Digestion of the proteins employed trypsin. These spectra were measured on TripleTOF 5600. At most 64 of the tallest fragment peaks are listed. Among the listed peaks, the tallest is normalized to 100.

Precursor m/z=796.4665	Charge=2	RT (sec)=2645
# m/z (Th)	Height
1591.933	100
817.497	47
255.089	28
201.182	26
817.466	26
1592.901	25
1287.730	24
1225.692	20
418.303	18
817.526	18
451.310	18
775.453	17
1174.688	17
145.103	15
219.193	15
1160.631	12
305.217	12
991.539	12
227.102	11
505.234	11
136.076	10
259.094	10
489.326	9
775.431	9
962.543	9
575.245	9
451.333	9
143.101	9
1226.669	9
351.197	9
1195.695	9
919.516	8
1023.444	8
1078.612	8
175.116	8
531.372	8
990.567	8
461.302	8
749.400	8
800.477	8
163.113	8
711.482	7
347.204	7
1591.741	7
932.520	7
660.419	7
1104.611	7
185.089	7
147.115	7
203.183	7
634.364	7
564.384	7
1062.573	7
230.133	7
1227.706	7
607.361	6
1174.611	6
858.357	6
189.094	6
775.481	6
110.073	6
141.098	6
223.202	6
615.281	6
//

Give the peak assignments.
175.116: y(1) +R, 607.361: y(5), 817.497: y(7) +PL, 932.520: y(8) +D, 418.303: b(1) +[iTRAQ8plex]-L, 531.372: b(2) +L, 660.419: b(3) +E, 775.453: b(4) +D, 800.477: y(7)-NH3, 1591.933: parent, 136.076: immonium Y

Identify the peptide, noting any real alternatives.
[iTRAQ8plex]-LLEDPLYLGVR (high)

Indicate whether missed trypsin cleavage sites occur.
It has none.

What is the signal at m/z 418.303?
The signal at m/z 418.303 is annotated b(1): the first residue (L), charge 1+.